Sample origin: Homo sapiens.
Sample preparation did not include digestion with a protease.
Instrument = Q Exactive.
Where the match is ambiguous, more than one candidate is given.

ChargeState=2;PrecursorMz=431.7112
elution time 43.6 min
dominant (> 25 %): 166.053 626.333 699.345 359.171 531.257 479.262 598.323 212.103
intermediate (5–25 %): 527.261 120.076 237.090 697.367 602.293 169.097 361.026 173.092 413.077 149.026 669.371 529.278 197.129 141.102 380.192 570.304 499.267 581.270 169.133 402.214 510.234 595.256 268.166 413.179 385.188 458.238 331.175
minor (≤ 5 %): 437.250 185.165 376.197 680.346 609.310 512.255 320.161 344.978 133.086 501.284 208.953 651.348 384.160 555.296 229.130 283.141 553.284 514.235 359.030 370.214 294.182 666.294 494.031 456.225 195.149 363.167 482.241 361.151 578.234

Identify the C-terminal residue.
It is methionine (M).

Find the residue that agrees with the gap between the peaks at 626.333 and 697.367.
The residue mass of alanine (A) is 71.037, which matches the gap of 71.034.

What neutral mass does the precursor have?
The m/z less the proton mass (1.00728), all multiplied by 2, is 861.408 Da.

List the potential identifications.
VPAPNFAM(+15.99)
How sure: 0.99

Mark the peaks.
y1: 166.053
b6: 626.333
y7-64: 699.345
PNF internal: 359.171
y5-64: 531.257
b5: 479.262
PAPNF internal: 527.261
y2: 237.090
b7: 697.367
y6-64: 602.293
y2-64: 173.092
a7: 669.371
b2: 197.129
PAPN internal: 380.192
a2: 169.133
y5: 595.256
b3: 268.166
b7-17: 680.346
b6-17: 609.310
y3-64: 320.161
y3: 384.160
APN internal: 283.141
y6: 666.294
y5-17: 578.234

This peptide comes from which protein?
Myocyte-specific enhancer factor 2D (MEF2D, Q14814), residues 135 to 142.

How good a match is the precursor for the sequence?
Calculated m/z: 431.7100; error: +2.7 ppm.